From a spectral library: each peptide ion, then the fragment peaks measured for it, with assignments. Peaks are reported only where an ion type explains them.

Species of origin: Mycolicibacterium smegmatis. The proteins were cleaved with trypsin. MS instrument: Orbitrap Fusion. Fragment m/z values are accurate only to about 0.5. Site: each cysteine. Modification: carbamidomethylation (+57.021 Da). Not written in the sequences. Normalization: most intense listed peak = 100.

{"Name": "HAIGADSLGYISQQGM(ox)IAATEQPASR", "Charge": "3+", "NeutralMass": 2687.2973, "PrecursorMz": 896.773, "peaks": [[136.12,33,"immonium Y"],[175.11,46,"y_1"],[209.09,24,"b_2"],[262.20,32,"y_2"],[333.13,30,"y_3"],[430.22,36,"y_4"],[687.40,27,"y_6"],[765.40,22,"b_8"],[788.29,100,"y_7"],[789.29,22,"y_7 isotope"],[822.35,48,"b_9"],[859.52,78,"y_8"],[870.90,33,"b_17-H2O^2+"],[930.47,84,"y_9"],[931.51,48,"y_9 isotope"],[985.51,53,"b_10"],[1043.51,22,"y_10"],[1178.78,22,"b_23^2+"],[1184.53,26,"y_23^2+"],[1248.69,23,"b_25-H2O^2+"]]}
Confidence in the match: 0.99